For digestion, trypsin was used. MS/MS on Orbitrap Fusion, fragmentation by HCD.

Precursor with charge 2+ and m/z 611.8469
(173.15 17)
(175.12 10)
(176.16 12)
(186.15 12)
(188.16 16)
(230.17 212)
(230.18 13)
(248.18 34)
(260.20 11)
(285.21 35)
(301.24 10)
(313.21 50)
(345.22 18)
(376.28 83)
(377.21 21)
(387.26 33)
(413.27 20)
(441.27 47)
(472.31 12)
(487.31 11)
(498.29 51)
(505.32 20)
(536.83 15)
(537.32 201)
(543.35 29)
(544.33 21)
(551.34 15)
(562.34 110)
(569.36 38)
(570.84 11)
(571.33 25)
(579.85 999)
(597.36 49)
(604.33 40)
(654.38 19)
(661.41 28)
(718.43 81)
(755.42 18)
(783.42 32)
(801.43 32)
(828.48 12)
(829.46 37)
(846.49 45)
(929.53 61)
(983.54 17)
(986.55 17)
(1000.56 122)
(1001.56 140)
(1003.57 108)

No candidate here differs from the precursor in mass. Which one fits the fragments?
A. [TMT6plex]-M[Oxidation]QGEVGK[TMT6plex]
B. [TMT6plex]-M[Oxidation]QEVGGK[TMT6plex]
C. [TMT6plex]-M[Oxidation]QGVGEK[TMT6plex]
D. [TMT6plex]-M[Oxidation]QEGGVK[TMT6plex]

[TMT6plex]-M[Oxidation]QGVGEK[TMT6plex], candidate C. How many b and y ions match? 5 for A, 4 for B, 7 for C and 4 for D.

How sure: 99%
Fragment assignments: 230.17 -> tag ion, 376.28 -> y(1), 377.21 -> b(1), 441.27 -> b(2)-CH4SO, 487.31 -> y(2)-H2O, 498.29 -> b(3)-CH4SO, 505.32 -> y(2), 544.33 -> y(3)-H2O, 562.34 -> y(3), 579.85 -> precursor-CH4SO^2, 597.36 -> b(4)-CH4SO, 654.38 -> b(5)-CH4SO, 661.41 -> y(4), 718.43 -> y(5), 783.42 -> b(6)-CH4SO, 828.48 -> y(6)-H2O, 829.46 -> y(6)-NH3, 846.49 -> y(6)